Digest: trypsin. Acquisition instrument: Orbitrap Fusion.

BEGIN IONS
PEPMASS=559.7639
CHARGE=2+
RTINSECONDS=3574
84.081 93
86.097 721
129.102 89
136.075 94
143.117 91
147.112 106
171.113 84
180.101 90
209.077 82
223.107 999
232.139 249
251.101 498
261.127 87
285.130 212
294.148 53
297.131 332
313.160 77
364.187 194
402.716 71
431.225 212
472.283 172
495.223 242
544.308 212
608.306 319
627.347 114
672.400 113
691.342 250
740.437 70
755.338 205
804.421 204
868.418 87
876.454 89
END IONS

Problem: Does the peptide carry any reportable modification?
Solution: Yes, it bears oxidation on M4 and oxidation on M9.

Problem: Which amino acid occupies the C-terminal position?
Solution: K, lysine.

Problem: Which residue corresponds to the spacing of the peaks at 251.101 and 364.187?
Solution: The gap comes to 113.086. The residue that fits is leucine or isoleucine (L/I), residue mass 113.084.

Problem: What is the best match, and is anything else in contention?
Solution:
  SYIM[+15.9949]LGGSM[+15.9949]K: 0.99

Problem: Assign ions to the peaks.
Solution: imm K-17 84.081 | imm L/I 86.097 | y1-18 129.102 | imm Y 136.075 | LG-28 internal 143.117 | y1 147.112 | LG internal 171.113 | a2 223.107 | b2 251.101 | IM[+15.9949] internal 261.127 | y2 294.148 | b3 364.187 | y5-64 431.225 | y5 495.223 | y6-64 544.308 | y6 608.306 | y7-64 691.342 | y7 755.338 | y8-64 804.421 | y8 868.418

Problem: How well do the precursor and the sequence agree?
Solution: The computed m/z is 559.7647; the error is therefore -1.4 ppm.

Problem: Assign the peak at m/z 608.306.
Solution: m/z 608.306 is labelled y6, which refers to the last 6 residues (LGGSMK), charge 1+.

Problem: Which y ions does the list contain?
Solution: y1, y2, y5, y6, y7 and y8.